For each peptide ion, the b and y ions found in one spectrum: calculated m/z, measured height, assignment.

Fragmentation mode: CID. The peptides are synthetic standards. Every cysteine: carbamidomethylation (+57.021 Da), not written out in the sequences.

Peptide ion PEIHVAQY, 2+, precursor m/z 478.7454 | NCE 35
182.081	22	y1
227.103	5	b2
288.661	3	b5²⁺
310.140	11	y2
324.179	5	b6²⁺
340.187	4	b3
365.698	3	y6²⁺
381.177	11	y3
388.208	100	b7²⁺
576.314	23	b5
617.304	3	y5
647.351	27	b6
730.388	6	y6
775.410	30	b7
859.431	1	y7

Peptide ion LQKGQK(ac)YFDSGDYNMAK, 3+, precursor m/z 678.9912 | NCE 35
218.150	3	y2
242.150	14	b2
278.166	2	b5²⁺
349.190	6	y3
363.219	10	b6²⁺
370.245	4	b3
371.165	3	y6²⁺
399.676	3	y7²⁺
427.266	11	b4
443.192	7	y8²⁺
444.751	17	b7²⁺
463.233	15	y4
500.706	7	y9²⁺
518.285	28	b8²⁺
555.325	16	b5
574.240	25	y10²⁺
575.798	52	b9²⁺
619.314	25	b10²⁺
626.297	44	y5
647.825	50	b11²⁺
655.772	15	y11²⁺
705.338	13	b12²⁺
725.430	34	b6
741.324	37	y6
786.870	5	b13²⁺
798.345	55	y7
804.854	3	y13²⁺
833.364	12	y14²⁺
843.892	6	b14²⁺
885.377	80	y8
888.494	44	b7
897.412	86	y15²⁺
909.412	15	b15²⁺
944.930	10	b16²⁺
961.441	11	y16²⁺
1000.404	100	y9
1035.562	6	b8
1147.472	39	y10
1150.589	5	b9
1310.536	7	y11

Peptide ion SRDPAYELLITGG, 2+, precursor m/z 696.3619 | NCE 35
234.108	13	y3
244.140	1	b2
347.193	11	y4
359.167	3	b3
410.185	1	b7²⁺
460.277	7	y5
466.727	3	b8²⁺
523.269	22	b9²⁺
527.257	5	b5
573.361	24	y6
579.811	53	b10²⁺
630.335	100	b11²⁺
652.846	13	y12²⁺
658.846	28	b12²⁺
690.321	6	b6
819.363	9	b7
865.467	5	y8
932.447	18	b8
936.504	2	y9
1033.556	3	y10
1045.531	33	b9
1148.583	1	y11
1158.615	43	b10
1259.663	1	b11

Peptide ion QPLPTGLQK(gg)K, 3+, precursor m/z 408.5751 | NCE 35
147.113	1	y1
259.158	7	y3²⁺
315.700	6	y4²⁺
344.211	11	y5²⁺
389.251	13	y2
394.735	7	y6²⁺
443.261	100	y7²⁺
499.803	15	y8²⁺
517.309	17	y3
537.303	2	b5
594.325	3	b6
687.415	2	y5